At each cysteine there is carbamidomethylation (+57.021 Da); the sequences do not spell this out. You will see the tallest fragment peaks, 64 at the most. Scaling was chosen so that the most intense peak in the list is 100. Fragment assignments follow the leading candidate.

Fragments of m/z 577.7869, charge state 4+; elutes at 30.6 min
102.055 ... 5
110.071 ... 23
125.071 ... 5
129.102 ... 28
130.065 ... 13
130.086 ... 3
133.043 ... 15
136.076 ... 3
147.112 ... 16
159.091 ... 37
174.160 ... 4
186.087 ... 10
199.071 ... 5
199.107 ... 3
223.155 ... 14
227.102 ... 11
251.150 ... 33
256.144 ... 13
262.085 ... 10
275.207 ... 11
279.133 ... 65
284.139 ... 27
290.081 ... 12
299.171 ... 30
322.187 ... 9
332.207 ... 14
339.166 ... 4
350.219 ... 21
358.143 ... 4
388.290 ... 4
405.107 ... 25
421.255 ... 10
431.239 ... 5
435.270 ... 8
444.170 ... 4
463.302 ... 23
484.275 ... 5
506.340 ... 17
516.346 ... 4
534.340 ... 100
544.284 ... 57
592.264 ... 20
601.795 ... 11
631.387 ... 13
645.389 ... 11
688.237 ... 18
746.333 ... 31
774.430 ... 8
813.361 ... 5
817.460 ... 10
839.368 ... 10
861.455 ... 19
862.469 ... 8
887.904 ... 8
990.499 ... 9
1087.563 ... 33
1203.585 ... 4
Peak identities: E immonium at 102.055, H immonium at 110.071, y1-H2O at 129.102, y1-NH3 at 130.086, C(cam) immonium at 133.043, y1 at 147.112, W immonium at 159.091, int(PE-CO) at 199.107, a2 at 223.155, int(PE) at 227.102, b2 at 251.150, int(PW-CO) at 256.144, int(CE-CO) at 262.085, y2 at 275.207, int(PW) at 284.139, int(CE) at 290.081, b3-H2O at 332.207, b3 at 350.219, y3 at 388.290, int(CED) at 405.107, y7^2 at 431.239, int(PWC) at 444.170, b4 at 463.302, a5 at 506.340, y4 at 516.346, b5 at 534.340, y9^2 at 544.284, y14^3 at 592.264, y10^2 at 601.795, b6 at 631.387, y5 at 645.389, int(PWCED) at 688.237, y12^2 at 746.333, y6 at 774.430, b7 at 817.460, y13^2 at 839.368, y7 at 861.455, y14^2 at 887.904, y8 at 990.499, y9 at 1087.563, b10-H2O at 1203.585
Peptide matches:
1. HLVLAPWCEDPESEEQIKK, 99%
PTMs: only the fixed ones | Precursor mass error: -0.9 ppm | Share of listed intensity explained: 80% | Cleavages seen: 16 of 18 | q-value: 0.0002 | Neutral mass: 2307.118 Da | Order taken from the database: H1-L2, C8-E9

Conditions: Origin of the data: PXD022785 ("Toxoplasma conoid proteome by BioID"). The sample under study is from Toxoplasma gondii RH. Recorded for this sample: strain: RH Δku80 TATi; material: tachyzoites; treatment: biotin; dose: 150 µM; time: 24 h; medium: ED1 medium in human foreskin fibroblasts; extract: streptavidin pulldown. The proteins were cleaved with trypsin. Note that the instrument was Q Exactive.